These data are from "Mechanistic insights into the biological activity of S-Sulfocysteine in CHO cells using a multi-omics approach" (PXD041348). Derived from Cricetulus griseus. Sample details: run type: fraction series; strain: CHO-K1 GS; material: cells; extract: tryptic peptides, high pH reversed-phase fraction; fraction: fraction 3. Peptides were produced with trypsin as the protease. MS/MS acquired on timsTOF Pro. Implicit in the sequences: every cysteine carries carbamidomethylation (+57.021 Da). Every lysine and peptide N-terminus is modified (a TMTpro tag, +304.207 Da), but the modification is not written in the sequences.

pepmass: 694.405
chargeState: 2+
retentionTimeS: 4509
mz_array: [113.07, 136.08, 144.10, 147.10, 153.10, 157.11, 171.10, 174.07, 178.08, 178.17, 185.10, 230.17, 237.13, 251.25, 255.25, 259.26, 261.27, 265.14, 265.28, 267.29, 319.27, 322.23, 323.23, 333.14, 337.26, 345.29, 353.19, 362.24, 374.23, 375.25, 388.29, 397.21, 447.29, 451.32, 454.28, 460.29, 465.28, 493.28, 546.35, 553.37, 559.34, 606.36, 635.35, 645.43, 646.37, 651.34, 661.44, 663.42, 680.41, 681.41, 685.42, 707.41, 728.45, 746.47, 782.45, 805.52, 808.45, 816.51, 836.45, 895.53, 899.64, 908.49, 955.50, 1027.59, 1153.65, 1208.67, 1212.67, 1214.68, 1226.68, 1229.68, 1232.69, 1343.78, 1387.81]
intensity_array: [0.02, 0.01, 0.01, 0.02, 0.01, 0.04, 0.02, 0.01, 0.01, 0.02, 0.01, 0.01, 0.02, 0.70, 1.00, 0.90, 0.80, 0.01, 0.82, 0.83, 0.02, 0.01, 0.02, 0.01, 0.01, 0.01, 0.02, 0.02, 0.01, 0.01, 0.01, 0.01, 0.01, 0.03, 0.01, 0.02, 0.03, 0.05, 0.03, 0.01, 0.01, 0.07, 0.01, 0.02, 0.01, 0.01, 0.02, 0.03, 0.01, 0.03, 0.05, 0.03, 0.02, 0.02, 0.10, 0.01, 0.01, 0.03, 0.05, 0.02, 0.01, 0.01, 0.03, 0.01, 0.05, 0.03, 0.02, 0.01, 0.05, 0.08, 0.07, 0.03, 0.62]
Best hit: GMITETK (prob. 0.80)
Measured neutral mass: 1386.795 Da
Interpreted peaks: 362.24 is b1 | 451.32 is y1 | 465.28 is a2 | 493.28 is b2 | 606.36 is b3 | 681.41 is y3 | 707.41 is b4 | 782.45 is y4 | 808.45 is a5 | 836.45 is b5 | 895.53 is y5 | 1387.81 is p